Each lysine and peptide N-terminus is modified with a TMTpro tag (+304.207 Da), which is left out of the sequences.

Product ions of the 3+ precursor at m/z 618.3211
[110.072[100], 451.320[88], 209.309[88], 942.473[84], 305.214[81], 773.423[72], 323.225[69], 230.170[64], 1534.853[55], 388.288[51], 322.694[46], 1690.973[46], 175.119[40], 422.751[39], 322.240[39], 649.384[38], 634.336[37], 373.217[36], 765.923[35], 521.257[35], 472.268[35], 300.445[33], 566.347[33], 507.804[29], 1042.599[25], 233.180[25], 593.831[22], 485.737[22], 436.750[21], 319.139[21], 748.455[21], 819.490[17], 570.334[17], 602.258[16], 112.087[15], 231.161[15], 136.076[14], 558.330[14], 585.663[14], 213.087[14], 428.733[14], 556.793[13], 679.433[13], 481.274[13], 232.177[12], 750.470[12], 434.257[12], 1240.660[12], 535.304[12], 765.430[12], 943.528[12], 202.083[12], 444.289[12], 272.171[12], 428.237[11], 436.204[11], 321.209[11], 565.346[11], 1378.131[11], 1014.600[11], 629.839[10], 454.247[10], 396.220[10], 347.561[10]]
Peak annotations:
y1 451.320
y2 566.347
b1²⁺ 231.161
b4²⁺ 436.204
b5²⁺ 485.737
b6²⁺ 521.257
y3-CH4SO 649.384
y4-CH4SO 748.455
y5-CH4SO 819.490
b2-NH3 558.330
b3-H3PO4²⁺ 322.694
b4-H3PO4 773.423
b5-H3PO4²⁺ 436.750
b6-H3PO4 943.528
b6-H3PO4²⁺ 472.268
b7-H3PO4 1042.599
precursor-H3PO4³⁺ 585.663
imm(R-NH3) 112.087
whole tag 305.214
Best candidate: RNS(+79.97)EVAVM(+15.99)DK (near certain)
Modifications: phosphorylation on S3 and oxidation on M8 | Formula: C62[13C]14H132N17[15N]4O27PS | Calculated monoisotopic mass: 1851.9411 Da | Precursor mass error: +0.2 ppm | Species: Homo sapiens | Residues whose order the peaks leave open: N2-E4, V7-M8

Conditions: Organism(s): Homo sapiens. The study looks for molecular signatures of myocardial recovery after left ventricular assist device (LVAD) support in heart failure. Paired pre- and post-LVAD left ventricular samples from responders and non-responders, plus non-failing control hearts, were profiled by TMTpro quantitative proteomics and phosphoproteomics. Conditions of this sample: material: left ventricular myocardium. Digest: trypsin. The instrument used was Q Exactive HF-X. Where isotope peaks gave a fragment's charge, it was converted to its singly charged m/z.